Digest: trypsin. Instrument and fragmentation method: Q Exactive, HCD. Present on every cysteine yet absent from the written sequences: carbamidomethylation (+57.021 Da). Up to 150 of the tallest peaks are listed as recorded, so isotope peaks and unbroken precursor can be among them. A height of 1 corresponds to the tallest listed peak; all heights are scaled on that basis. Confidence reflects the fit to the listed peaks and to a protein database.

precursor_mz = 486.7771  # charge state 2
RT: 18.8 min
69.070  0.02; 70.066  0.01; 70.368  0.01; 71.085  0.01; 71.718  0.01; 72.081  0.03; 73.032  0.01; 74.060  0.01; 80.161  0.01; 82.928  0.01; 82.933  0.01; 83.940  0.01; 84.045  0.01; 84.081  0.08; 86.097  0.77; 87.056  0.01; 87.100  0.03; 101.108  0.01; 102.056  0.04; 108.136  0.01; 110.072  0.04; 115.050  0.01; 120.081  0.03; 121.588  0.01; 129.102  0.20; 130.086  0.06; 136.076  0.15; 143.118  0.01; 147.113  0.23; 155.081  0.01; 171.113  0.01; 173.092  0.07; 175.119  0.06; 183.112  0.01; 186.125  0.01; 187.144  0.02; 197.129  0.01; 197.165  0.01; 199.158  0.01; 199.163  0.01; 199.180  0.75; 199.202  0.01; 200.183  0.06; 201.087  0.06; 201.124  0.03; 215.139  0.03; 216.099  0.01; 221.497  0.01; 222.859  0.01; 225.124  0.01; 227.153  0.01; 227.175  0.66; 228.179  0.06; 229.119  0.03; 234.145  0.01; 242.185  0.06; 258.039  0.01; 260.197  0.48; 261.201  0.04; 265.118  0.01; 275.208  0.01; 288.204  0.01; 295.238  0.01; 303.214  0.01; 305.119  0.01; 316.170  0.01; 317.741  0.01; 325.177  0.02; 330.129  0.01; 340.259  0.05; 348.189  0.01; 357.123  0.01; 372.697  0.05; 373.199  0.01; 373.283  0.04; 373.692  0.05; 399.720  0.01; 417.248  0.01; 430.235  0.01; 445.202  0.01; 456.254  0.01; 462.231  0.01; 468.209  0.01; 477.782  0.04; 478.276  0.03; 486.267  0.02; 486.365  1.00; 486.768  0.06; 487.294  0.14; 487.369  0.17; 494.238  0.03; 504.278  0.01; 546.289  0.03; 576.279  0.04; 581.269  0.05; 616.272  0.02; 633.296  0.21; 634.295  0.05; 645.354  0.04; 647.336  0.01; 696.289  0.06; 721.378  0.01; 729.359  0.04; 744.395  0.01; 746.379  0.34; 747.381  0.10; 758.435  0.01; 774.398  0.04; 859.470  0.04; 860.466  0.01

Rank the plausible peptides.
- ILLGNNNSK | high, 99%

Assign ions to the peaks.
y1 (147.11), y2 (234.15), y3 (348.19), y4 (462.23), y5 (576.28), y6 (633.30), y7 (746.38), y7^2 (373.69), y8 (859.47), y8^2 (430.24), b2 (227.18), b3 (340.26), y1-18 (129.10), y1-17 (130.09), y4-17 (445.20), y6-17 (616.27), y7-17 (729.36), a2 (199.18), internal LG-28 (143.12), internal LG (171.11), imm K-17 (84.08), imm L/I (86.10), imm N (87.06), imm K (101.11), imm L/I 13C (87.10), a2 13C (200.18), b2 13C (228.18), y6 13C (634.30), y7 13C (747.38), y8 13C (860.47)

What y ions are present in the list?
y1, y2, y3, y4, y5, y6, y7 and y8.

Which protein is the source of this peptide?
ATP synthase subunit a (atp6, A0A3G1GS46), residues 59 to 67.

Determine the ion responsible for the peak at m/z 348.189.
Ion y3 is the peak at m/z 348.189: the last 3 residues (NSK), charge 1+.